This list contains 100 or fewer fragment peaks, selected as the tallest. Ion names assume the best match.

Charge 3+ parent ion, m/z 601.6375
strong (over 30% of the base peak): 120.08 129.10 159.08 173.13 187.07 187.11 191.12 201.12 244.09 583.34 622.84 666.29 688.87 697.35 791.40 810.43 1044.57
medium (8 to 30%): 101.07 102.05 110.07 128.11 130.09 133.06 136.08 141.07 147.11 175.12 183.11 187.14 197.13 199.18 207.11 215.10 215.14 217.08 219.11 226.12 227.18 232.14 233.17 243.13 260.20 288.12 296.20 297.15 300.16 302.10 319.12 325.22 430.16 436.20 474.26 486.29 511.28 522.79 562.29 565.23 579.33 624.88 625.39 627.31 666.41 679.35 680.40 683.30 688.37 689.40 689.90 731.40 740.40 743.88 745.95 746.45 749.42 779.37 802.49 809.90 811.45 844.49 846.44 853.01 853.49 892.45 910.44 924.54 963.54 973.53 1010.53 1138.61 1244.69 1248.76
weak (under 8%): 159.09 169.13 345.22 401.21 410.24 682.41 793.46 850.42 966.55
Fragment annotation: imm Q at 101.07 | imm E at 102.05 | y1 at 175.12 | a2 at 187.11 | b2 at 215.10 | y3 at 436.20 | y4 at 565.23 | y5 at 666.29 | y6 at 779.37 | y7 at 892.45
Ranked matches:
* DVPQALTGELITETC[Carbamidomethyl]R 90%
Chemical formula: C75H127N21O28S; Precursor mass error: +1.5 ppm; Matched intensity: 14%; Bond coverage: 7 of 15; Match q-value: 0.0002; Observed mass: 1801.891 Da; Residues the ladder does not order: D1-V2, P3-E9, T14-C15
Looks chimeric with: DADQMSIAEIEKELGR, 3+, precursor 602.30. Ions: b2 at 187.07 | y2 at 232.14 | b3 at 302.10 | y3 at 345.22 | b4 at 430.16 | y4 at 474.26 | y6 at 731.40 | y7 at 844.49 | y8 at 973.53 | y9 at 1044.57 | y11 at 1244.69

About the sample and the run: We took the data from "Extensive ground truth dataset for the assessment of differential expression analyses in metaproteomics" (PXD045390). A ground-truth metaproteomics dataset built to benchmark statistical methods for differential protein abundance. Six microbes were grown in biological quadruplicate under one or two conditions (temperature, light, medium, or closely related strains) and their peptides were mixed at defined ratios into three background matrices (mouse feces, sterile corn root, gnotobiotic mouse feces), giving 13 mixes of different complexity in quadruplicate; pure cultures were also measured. The digestion used trypsin. Run on Orbitrap Exploris 480, fragmented with HCD.